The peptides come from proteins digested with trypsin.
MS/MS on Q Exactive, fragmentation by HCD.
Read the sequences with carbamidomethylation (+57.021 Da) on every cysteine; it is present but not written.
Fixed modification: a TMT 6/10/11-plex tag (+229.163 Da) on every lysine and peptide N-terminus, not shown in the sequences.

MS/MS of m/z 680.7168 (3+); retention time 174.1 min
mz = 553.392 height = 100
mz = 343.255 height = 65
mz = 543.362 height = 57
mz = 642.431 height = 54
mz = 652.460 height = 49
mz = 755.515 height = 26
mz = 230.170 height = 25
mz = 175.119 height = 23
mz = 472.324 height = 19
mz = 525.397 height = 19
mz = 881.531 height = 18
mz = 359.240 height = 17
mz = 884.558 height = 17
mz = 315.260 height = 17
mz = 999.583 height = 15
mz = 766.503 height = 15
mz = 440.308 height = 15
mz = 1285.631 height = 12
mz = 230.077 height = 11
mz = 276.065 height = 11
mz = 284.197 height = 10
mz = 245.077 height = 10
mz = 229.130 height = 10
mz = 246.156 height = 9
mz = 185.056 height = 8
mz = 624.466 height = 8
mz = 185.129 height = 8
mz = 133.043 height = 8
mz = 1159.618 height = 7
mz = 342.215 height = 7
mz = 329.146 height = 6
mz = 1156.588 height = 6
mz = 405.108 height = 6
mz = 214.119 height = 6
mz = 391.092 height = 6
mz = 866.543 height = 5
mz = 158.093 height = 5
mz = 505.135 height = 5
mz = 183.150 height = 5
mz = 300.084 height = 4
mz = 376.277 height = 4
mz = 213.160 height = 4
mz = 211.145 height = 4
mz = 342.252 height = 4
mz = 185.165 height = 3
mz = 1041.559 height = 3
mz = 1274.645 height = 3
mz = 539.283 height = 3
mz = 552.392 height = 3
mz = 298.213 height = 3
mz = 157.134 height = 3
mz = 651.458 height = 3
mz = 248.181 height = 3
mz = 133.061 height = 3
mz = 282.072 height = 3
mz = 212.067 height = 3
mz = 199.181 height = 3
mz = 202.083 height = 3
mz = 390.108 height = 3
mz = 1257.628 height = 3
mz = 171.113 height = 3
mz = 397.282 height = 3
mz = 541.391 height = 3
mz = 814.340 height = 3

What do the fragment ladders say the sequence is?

The precursor, m/z 680.7168 with charge state 3+, has neutral mass 2039.129 Da.

y ions read from the C-terminal end; the starting point is water plus a proton (19.018):
y1 175.119: +156.101 = R
y2 246.156: +71.037 = A
y3 359.240: +113.084 = L/I
y4 472.324: +113.084 = L/I
y5 543.362: +71.038 = A
y6 642.431: +99.069 = V
y7 755.515: +113.084 = L/I
y8 884.558: +129.043 = E
y9 999.583: +115.025 = D
y10 1159.618: +160.035 = C(+57.02)
y11 1274.645: +115.027 = D
End of the y ladder to MH+: 765.49 = a gap (residues unknown)

b series, reading in from the N-terminus, initial value a proton (1.007):
b1 343.255: +342.248 = L/I with the terminal +229.16
b2 440.308: +97.053 = P
b3 553.392: +113.084 = L/I
b4 652.460: +99.068 = V
b5 766.503: +114.043 = N
b6 881.531: +115.028 = D
b7 1041.559: +160.028 = C(+57.02)
b8 1156.588: +115.029 = D
b9 1285.631: +129.043 = E

Peptide match LPIVNDCDELVAIIAR; calc. mass 2039.129 Da. The ladders do not distinguish L from I.

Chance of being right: 0.99
Interpreted peaks:
133.043  imm. C(cam)
157.134  int AI-CO
158.093  y1-NH3
171.113  int VA
175.119  y1
183.150  int PI-CO
185.129  int AI
185.165  int IV-CO
202.083  int ND-CO
211.145  int PI
213.160  int IV
214.119  int VN
229.130  y2-NH3
230.077  int ND
230.170  cleaved tag
245.077  int DE
246.156  y2
276.065  int DC
284.197  int LVA
298.213  int AII
315.260  a1
329.146  int VND
342.215  y3-NH3
343.255  b1
359.240  y3
390.108  int NDC
391.092  int DCD
397.282  int LVAI
405.108  int CDE
440.308  b2
472.324  y4
505.135  int NDCD
525.397  a3
539.283  int PIVND
543.362  y5
553.392  b3
624.466  a4
642.431  y6
652.460  b4
755.515  y7
766.503  b5
866.543  y8-H2O
881.531  b6
884.558  y8
999.583  y9
1041.559  b7
1156.588  b8
1159.618  y10
1257.628  a9
1274.645  y11
1285.631  b9